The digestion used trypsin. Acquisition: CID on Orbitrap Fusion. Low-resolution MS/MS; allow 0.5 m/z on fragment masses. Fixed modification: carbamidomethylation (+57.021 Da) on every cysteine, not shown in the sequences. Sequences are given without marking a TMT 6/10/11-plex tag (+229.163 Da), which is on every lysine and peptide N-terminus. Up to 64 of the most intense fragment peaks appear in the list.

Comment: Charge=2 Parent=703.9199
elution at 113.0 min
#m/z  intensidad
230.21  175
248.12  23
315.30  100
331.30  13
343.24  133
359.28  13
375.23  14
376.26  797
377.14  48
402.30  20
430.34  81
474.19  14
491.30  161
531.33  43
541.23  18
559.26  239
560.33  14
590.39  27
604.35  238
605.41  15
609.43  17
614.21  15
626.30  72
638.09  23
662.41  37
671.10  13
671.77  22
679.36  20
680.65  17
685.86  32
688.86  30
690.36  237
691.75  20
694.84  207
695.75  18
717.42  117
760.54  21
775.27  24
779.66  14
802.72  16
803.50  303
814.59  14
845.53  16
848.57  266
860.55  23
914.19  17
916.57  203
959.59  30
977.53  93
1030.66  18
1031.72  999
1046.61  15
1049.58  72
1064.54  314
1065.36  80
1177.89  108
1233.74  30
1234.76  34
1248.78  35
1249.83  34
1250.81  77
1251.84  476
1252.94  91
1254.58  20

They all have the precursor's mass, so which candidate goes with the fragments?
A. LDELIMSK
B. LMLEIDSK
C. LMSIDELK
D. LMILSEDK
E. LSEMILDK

Option: E; peptide: LSEMILDK. The b and y ions that match come to 4 for A, 6 for B, 5 for C, 7 for D and 15 for E.

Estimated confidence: 99%
Fragment matches:
a1: 315.30
b1: 343.24
y1: 376.26
y1 isotope: 377.14
a2: 402.30
b2: 430.34
y2: 491.30
a3: 531.33
b3: 559.26
b3 isotope: 560.33
y3: 604.35
y3 isotope: 605.41
a4: 662.41
b4: 690.36
parent-H2O++: 694.84
y4: 717.42
b5: 803.50
y5: 848.57
b6: 916.57
y6-H2O: 959.59
y6: 977.53
b7: 1031.72
y7: 1064.54
y7 isotope: 1065.36